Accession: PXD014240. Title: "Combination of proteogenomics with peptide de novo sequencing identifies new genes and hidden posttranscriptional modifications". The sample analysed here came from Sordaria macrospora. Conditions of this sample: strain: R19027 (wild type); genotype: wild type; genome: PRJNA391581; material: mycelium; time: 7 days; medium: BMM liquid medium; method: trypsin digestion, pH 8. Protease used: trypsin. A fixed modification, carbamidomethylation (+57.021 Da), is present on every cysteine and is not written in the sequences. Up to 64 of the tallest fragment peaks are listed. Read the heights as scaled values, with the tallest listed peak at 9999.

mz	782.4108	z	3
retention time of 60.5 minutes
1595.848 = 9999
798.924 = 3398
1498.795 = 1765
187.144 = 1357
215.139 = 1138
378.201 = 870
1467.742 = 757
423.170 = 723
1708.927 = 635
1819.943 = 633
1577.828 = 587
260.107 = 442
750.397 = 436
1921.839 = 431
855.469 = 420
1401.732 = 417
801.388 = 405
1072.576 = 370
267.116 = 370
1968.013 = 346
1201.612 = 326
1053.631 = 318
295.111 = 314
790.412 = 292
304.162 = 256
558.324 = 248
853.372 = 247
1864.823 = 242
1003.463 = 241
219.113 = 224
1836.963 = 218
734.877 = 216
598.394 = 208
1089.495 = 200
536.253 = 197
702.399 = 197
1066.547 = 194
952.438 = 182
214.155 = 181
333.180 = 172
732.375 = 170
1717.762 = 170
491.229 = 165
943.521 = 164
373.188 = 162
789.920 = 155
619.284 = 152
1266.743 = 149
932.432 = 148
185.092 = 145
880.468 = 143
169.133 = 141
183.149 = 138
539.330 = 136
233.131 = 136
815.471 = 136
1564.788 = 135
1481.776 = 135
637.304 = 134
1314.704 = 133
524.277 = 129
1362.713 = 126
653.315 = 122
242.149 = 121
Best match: TLYMQLPPSLEEQTRPNLSK 0.99
Chemical formula: C103H169N27O33S | Calculated monoisotopic mass: 2344.2097 Da | Mass error: +0.4 ppm | Intensity explained: 70% | Protein match: NEDD8-activating enzyme E1 catalytic subunit (SMACR_05822, A0A8S8ZHT9) | Stretches of unproven order: T1-L2, T14-R15, P16-K20
Marked peaks: internal PS at 185.092 | a2 at 187.144 | internal QL-CO at 214.155 | b2 at 215.139 | internal QL at 242.149 | internal MQ at 260.107 | internal YM-CO at 267.116 | internal YM at 295.111 | internal MQL at 373.188 | b3 at 378.201 | internal YMQ at 423.170 | b4-H2O at 491.229 | internal LYMQ at 536.253 | y5 at 558.324 | b5-H2O at 619.284 | b5 at 637.304 | internal PPSLEE at 653.315 | b6-H2O at 732.375 | b6 at 750.397 | y14-NH3^2+ at 789.920 | y7 at 815.471 | y8 at 943.521 | y9 at 1072.576 | y10 at 1201.612 | y11 at 1314.704 | y12 at 1401.732 | y13-NH3 at 1481.776 | y13 at 1498.795 | y14-H2O at 1577.828 | y14 at 1595.848 | y15 at 1708.927 | y16-NH3 at 1819.943 | y16 at 1836.963 | y17 at 1968.013